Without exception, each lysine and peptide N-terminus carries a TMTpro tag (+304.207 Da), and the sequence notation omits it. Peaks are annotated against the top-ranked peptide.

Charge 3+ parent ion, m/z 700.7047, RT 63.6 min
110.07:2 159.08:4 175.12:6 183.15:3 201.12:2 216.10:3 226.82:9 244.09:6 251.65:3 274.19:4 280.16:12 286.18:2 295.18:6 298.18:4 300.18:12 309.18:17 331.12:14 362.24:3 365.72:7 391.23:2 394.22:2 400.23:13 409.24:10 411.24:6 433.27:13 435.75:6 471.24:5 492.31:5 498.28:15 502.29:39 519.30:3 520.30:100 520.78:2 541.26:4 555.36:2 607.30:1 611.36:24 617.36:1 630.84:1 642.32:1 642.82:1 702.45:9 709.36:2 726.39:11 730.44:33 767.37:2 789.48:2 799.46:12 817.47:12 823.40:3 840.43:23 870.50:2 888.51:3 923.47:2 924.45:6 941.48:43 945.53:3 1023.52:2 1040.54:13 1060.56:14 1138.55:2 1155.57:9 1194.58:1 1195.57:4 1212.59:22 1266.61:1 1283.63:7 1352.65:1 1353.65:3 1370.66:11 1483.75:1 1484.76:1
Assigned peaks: 110.07 -> H immonium, 159.08 -> internal AS, 175.12 -> y1, 201.12 -> internal LS, 216.10 -> internal TN, 244.09 -> internal AGD, 274.19 -> y2, 280.16 -> internal SPL-H2O, 298.18 -> internal SPL, 331.12 -> internal TND, 362.24 -> b1, 394.22 -> y3-NH3, 411.24 -> y3, 433.27 -> b2, 471.24 -> y8^2, 492.31 -> a3, 498.28 -> y4, 502.29 -> b3-H2O, 520.30 -> b3, 520.78 -> y9^2, 541.26 -> internal PLSAGD, 611.36 -> y5, 617.36 -> b4, 642.32 -> y12^2, 642.82 -> y12^2 iso1, 702.45 -> a5, 709.36 -> y6-NH3, 726.39 -> y6, 730.44 -> b5, 789.48 -> a6, 799.46 -> b6-H2O, 817.47 -> b6, 823.40 -> y7-NH3, 840.43 -> y7, 870.50 -> b7-H2O, 888.51 -> b7, 923.47 -> y8-H2O, 924.45 -> y8-NH3, 941.48 -> y8, 945.53 -> b8, 1023.52 -> y9-NH3, 1040.54 -> y9, 1060.56 -> b9, 1138.55 -> y10-NH3, 1155.57 -> y10, 1194.58 -> y11-H2O, 1195.57 -> y11-NH3, 1212.59 -> y11, 1266.61 -> y12-NH3, 1283.63 -> y12, 1352.65 -> y13-H2O, 1370.66 -> y13, 1483.75 -> y14, 1484.76 -> y14 iso1
What it could be:
- GASPLSAGDVTNDLSHVR, confident, 99%
Calculated monoisotopic mass: 2099.0932 Da
Precursor mass error: -0.4 ppm
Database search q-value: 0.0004

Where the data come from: The proteins had been digested by trypsin. The mass spectrometer was Orbitrap Fusion Lumos.